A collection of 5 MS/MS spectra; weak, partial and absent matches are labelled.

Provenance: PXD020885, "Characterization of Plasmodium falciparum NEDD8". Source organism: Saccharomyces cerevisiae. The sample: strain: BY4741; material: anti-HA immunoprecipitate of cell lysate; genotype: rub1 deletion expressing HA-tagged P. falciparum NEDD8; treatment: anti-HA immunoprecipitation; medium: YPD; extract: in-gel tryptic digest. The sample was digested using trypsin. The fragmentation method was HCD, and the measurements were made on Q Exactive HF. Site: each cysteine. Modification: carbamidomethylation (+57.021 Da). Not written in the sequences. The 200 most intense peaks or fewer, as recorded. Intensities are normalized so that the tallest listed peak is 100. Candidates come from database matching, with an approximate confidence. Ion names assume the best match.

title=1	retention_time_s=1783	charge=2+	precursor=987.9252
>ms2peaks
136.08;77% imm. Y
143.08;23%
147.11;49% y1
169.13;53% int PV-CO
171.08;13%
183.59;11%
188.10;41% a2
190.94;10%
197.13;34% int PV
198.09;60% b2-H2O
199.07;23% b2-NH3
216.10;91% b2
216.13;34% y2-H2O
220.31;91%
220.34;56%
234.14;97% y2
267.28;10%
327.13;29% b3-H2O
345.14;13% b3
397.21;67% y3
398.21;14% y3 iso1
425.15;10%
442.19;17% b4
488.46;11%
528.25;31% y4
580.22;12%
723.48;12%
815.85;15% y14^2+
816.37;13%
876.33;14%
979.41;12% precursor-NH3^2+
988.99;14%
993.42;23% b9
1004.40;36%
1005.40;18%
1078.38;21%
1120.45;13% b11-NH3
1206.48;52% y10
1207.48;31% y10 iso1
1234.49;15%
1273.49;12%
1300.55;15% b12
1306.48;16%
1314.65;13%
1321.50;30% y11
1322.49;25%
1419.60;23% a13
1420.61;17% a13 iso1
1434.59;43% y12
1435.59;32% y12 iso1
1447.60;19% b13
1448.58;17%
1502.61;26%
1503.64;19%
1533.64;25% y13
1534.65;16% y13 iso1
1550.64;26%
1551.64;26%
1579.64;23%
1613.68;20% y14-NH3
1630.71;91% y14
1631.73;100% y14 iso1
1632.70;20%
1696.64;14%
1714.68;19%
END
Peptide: NTEPVLDSDGSYFMYSK + a sodium ion in place of a proton (+21.982 Da) (site open) (90%)

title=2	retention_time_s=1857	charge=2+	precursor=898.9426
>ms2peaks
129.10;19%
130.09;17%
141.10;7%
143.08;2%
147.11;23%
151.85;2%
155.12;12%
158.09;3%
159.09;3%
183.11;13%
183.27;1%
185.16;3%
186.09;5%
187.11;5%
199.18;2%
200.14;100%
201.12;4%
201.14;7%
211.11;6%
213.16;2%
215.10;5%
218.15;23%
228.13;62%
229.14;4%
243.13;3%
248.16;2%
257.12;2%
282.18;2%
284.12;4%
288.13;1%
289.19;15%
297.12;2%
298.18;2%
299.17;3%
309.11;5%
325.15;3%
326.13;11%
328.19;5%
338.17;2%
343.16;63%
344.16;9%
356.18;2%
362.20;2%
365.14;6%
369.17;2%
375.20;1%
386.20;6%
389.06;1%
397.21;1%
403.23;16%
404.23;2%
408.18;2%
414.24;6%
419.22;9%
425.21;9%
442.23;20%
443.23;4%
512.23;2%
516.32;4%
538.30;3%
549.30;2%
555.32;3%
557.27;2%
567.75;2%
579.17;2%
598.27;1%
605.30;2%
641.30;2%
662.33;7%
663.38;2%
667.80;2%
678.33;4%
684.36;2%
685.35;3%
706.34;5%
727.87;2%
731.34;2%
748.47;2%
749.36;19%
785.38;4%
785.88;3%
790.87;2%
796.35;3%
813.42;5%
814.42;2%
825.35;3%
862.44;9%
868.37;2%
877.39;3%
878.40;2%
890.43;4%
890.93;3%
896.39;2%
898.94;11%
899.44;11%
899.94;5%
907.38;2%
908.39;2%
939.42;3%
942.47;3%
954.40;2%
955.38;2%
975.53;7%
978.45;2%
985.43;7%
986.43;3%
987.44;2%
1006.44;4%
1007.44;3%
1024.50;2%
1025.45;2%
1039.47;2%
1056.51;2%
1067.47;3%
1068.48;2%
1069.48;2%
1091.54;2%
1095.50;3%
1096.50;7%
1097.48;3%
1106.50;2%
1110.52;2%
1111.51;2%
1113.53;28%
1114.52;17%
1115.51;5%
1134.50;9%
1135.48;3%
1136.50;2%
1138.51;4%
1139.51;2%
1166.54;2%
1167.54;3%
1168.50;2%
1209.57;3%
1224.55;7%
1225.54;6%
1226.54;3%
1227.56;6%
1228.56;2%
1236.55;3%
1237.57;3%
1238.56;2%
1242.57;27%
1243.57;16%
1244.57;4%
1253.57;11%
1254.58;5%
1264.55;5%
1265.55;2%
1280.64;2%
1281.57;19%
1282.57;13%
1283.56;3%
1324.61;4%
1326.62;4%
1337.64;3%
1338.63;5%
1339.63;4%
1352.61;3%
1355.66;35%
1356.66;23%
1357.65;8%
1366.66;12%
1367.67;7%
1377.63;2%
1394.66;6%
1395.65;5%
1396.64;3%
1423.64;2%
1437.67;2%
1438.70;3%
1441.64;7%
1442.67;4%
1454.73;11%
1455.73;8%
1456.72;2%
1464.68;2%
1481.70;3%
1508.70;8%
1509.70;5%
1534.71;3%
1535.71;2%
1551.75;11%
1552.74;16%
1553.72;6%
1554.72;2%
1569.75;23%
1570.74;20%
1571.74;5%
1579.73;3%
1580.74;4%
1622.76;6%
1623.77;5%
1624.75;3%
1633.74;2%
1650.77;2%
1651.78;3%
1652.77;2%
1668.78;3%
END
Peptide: no reliable match

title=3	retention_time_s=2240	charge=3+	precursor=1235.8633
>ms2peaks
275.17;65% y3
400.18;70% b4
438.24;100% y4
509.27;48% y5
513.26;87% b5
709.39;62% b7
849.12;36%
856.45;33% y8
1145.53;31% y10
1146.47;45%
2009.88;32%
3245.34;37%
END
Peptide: AVDNIPVGPNFQDEEDEGEDLCN(+0.98)CEFSLAYGAK selected as M+2 (40%) or AVDNIPVGPN(+0.98)FQDEEDEGEDLCNCEFSLAYGAK selected as M+2 (35%) or AVDNIPVGPNFQ(+0.98)DEEDEGEDLCNCEFSLAYGAK selected as M+2 (10%) or AVDNIPVGPNFQDEEDEGEDLCNCEFSLAYGAK selected as M+3 (5%)
Deamidation and a 13C precursor both add about 1 Da.

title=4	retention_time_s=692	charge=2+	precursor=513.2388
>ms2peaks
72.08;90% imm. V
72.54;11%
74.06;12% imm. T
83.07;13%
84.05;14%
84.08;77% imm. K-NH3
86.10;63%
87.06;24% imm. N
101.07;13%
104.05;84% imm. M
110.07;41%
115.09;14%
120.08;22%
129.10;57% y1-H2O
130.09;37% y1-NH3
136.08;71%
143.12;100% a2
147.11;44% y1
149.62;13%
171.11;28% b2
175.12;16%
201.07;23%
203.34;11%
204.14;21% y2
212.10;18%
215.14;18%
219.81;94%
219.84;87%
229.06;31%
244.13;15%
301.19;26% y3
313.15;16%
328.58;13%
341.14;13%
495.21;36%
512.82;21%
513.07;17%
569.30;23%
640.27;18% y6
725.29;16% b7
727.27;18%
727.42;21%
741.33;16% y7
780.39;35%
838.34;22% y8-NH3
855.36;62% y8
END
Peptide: AVNTGMEPGK, carrying a sodium ion in place of a proton (+21.982 Da) at an undetermined site (90%)

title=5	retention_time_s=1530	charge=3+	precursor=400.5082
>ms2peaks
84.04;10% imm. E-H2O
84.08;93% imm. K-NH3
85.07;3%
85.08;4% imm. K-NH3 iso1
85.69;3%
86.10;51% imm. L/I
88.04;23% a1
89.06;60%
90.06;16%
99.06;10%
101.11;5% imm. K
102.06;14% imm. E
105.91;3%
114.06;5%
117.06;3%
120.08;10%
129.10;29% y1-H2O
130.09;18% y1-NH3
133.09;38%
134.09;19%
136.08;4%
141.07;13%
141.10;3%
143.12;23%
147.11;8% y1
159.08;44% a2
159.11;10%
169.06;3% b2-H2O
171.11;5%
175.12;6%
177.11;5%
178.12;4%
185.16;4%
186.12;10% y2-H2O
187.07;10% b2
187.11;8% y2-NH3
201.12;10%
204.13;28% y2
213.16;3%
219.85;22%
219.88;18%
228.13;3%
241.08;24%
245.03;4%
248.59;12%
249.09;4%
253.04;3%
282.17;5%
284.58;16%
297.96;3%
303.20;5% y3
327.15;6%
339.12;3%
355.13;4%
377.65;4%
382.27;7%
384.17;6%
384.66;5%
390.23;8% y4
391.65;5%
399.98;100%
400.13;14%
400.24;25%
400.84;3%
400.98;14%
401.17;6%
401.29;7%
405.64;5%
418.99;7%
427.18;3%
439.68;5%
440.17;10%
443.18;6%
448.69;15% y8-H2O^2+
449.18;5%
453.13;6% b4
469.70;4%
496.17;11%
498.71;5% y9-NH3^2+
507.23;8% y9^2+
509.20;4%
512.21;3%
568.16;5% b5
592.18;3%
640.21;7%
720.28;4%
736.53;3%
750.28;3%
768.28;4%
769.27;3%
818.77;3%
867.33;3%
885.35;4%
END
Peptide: DAVEDLESVGK with a calcium ion in place of two protons (+37.947 Da); the site is not settled (90%)